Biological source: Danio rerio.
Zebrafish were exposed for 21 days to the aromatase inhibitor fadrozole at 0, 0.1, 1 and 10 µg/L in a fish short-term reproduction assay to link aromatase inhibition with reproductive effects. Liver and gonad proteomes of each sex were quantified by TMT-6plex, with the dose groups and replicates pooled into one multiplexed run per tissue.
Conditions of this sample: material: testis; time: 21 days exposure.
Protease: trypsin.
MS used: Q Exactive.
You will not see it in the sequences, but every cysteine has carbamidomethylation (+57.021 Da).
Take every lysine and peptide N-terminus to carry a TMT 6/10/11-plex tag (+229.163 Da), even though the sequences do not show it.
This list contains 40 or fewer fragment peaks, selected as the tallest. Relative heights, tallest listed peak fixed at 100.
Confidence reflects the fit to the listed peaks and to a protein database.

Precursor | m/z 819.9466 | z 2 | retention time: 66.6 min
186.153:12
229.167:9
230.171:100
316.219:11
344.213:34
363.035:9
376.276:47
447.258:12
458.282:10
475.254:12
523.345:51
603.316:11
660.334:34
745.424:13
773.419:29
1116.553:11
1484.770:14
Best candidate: NMQGLVEDFK (0.99)
PTMs: only the fixed ones
Molecular formula: C67[13C]8H121N15[15N]2O21S
Theoretical neutral mass: 1637.8853 Da
Share of listed intensity explained: 87%
Neutral mass: 1637.879 Da
Residues whose order the peaks leave open: V6-D8
Fragment ions: [(376.28, "y1"), (523.35, "y2"), (344.21, "b1"), (475.25, "b2"), (603.32, "b3"), (660.33, "b4"), (773.42, "b5"), (1116.55, "b8"), (316.22, "a1"), (447.26, "a2"), (745.42, "a5"), (230.17, "whole tag")]